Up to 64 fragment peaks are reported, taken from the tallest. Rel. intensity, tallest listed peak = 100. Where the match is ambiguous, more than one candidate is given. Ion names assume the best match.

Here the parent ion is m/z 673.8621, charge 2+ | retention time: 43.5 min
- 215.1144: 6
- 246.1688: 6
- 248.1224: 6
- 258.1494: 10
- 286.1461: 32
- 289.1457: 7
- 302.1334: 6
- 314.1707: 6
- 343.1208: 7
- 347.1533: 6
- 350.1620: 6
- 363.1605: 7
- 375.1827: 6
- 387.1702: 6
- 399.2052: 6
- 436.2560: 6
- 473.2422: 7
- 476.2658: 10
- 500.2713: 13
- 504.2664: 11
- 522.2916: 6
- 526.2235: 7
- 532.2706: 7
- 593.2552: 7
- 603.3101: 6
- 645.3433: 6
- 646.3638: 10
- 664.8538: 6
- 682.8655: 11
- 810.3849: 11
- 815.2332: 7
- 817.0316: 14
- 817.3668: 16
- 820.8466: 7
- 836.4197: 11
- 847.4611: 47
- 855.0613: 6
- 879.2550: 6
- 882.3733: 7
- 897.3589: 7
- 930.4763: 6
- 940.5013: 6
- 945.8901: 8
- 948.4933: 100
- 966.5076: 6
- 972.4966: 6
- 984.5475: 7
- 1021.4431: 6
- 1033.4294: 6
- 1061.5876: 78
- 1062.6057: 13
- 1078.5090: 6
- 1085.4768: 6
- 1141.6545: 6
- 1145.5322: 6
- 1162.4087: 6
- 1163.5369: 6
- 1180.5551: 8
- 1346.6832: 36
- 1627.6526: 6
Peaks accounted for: 476.2658 [y4], 847.4611 [y8], 948.4933 [y9 +T], 1061.5876 [y10 +I], 500.2713 [b5], 984.5475 [b10], 930.4763 [y9-H2O], 522.2916 [y10-H2O(2+)], 966.5076 [b10-H2O], 258.1494 [a3], 664.8538 [parent-H2O(2+)]
Possible peptides:
- DAVITSNGLLTDK: probable
Modified residues: none; Elemental formula: C57H99N15O22; Monoisotopic mass: 1345.7089 Da; Precursor error: +0.5 ppm; Explained intensity: 41%; Protein match: Alpha-aminoadipic semialdehyde synthase, mitochondrial (Aass, Q99K67); Protein positions: 446-458; Taxon: Mus musculus; Measured neutral mass: 1345.710 Da

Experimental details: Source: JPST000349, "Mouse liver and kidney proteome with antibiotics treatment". Sample species: Mus musculus. The protease used was trypsin. Analysis was carried out on TripleTOF 5600.